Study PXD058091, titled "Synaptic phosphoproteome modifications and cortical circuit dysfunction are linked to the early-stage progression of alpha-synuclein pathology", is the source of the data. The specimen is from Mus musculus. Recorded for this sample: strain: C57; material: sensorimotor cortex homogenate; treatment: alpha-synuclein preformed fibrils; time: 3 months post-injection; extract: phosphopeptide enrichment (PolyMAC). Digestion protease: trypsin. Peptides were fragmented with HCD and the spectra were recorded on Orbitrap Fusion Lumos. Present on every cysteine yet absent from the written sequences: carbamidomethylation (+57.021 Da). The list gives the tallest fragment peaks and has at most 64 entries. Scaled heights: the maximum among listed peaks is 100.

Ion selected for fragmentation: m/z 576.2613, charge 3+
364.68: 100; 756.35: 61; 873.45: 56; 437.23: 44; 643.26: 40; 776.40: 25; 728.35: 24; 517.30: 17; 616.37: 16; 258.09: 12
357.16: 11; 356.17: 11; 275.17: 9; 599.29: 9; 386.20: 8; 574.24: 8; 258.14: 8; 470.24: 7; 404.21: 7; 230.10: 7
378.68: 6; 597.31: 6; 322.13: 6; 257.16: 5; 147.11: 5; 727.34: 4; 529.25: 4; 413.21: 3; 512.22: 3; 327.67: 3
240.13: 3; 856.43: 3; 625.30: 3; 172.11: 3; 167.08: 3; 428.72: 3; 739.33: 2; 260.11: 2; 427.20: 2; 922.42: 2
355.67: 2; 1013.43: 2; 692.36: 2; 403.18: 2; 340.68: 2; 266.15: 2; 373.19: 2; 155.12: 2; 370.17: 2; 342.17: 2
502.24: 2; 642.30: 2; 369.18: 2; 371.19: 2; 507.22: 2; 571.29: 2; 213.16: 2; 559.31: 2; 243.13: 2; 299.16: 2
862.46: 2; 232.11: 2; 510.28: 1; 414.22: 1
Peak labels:
- 147.11: y1
- 213.16: internal-VL
- 230.10: internal-PC-CO
- 232.11: internal-CV-CO
- 243.13: internal-LE
- 257.16: y2-H2O
- 258.09: internal-PC
- 258.14: y2-NH3
- 260.11: internal-CV
- 275.17: y2
- 322.13: b6-H3PO4²⁺
- 357.16: internal-PCV
- 371.19: internal-LEQ
- 373.19: internal-CVL
- 378.68: b7-H3PO4²⁺
- 386.20: y3-H2O
- 403.18: b3
- 404.21: y3
- 427.20: b8-H3PO4²⁺
- 428.72: y7-NH3²⁺
- 437.23: y7²⁺
- 470.24: internal-LPCV
- 502.24: internal-CVLE
- 507.22: b9-H3PO4²⁺
- 517.30: y4
- 574.24: b5
- 599.29: internal-PCVLE
- 616.37: y5
- 643.26: b6-H3PO4
- 727.34: internal-PCVLEQ
- 756.35: b7-H3PO4
- 776.40: y6
- 856.43: y7-NH3
- 873.45: y7
- 1013.43: b9-H3PO4
Proposed sequence: MDRGNS(ph)LPCVLEQK (99%)
Elemental formula: C67H116N21O26PS2
Calculated monoisotopic mass: 1725.7579 Da
Bond coverage: 9 of 13
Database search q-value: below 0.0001
Protein match: Dematin (Dmtn, Q9WV69)